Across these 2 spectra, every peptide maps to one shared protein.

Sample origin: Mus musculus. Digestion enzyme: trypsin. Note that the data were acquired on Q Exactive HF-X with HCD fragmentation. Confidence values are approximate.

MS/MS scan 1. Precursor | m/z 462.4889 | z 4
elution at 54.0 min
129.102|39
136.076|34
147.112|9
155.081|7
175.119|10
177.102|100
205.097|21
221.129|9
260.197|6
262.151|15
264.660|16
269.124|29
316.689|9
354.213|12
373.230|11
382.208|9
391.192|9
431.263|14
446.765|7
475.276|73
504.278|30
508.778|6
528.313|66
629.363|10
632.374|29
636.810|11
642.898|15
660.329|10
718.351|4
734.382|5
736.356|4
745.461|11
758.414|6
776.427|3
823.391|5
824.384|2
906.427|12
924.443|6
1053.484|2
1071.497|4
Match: STNKGTAYTFFTPGNLK 0.99
Fragment matches:
129.102|39 = y1-H2O
136.076|34 = immonium Y
147.112|9 = y1
155.081|7 = unknown
175.119|10 = unknown
177.102|100 = unknown
205.097|21 = unknown
221.129|9 = unknown
260.197|6 = y2
262.151|15 = unknown
264.660|16 = y5++
269.124|29 = int(PGN)
316.689|9 = unknown
354.213|12 = unknown
373.230|11 = unknown
382.208|9 = int(PGNL)
391.192|9 = unknown
431.263|14 = y4
446.765|7 = unknown
475.276|73 = unknown
504.278|30 = unknown
508.778|6 = unknown
528.313|66 = y5
629.363|10 = y6
632.374|29 = unknown
636.810|11 = unknown
642.898|15 = unknown
660.329|10 = b7
718.351|4 = unknown
734.382|5 = unknown
736.356|4 = unknown
745.461|11 = unknown
758.414|6 = y7-H2O
776.427|3 = y7
823.391|5 = b8
824.384|2 = unknown
906.427|12 = b9-H2O
924.443|6 = b9
1053.484|2 = unknown
1071.497|4 = b10

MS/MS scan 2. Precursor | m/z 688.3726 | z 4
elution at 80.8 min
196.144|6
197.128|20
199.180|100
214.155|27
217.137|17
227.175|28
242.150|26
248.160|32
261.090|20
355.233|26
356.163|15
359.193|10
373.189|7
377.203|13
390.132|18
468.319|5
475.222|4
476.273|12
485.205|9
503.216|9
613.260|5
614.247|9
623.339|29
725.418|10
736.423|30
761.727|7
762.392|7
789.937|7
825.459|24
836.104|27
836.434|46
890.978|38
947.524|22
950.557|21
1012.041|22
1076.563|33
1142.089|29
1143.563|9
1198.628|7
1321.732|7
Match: LIQLMEEIMAEKENKTIIFVETK 0.99
Fragment matches:
196.144|6 = unknown
197.128|20 = unknown
199.180|100 = a2
214.155|27 = int(IQ-CO)
217.137|17 = unknown
227.175|28 = b2
242.150|26 = int(IQ)
248.160|32 = y2
261.090|20 = int(ME)
355.233|26 = b3
356.163|15 = unknown
359.193|10 = y3-H2O
373.189|7 = int(QLM)
377.203|13 = y3
390.132|18 = int(MEE)
468.319|5 = b4
475.222|4 = unknown
476.273|12 = y4
485.205|9 = unknown
503.216|9 = int(LMEE)
613.260|5 = unknown
614.247|9 = unknown
623.339|29 = y5
725.418|10 = y12++
736.423|30 = y6
761.727|7 = y19+++
762.392|7 = unknown
789.937|7 = y13++
825.459|24 = y14++
836.104|27 = unknown
836.434|46 = unknown
890.978|38 = y15++
947.524|22 = y16++
950.557|21 = y8
1012.041|22 = y17++
1076.563|33 = y18++
1142.089|29 = y19++
1143.563|9 = unknown
1198.628|7 = y20++
1321.732|7 = y11

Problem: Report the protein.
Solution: Probable ATP-dependent RNA helicase DDX17 (Ddx17, Q501J6).

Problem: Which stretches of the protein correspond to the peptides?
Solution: LIQLMEEIMAEKENKTIIFVETK (327-349), STNKGTAYTFFTPGNLK (433-449).

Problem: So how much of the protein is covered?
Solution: 6%, that is 40 of 650 residues.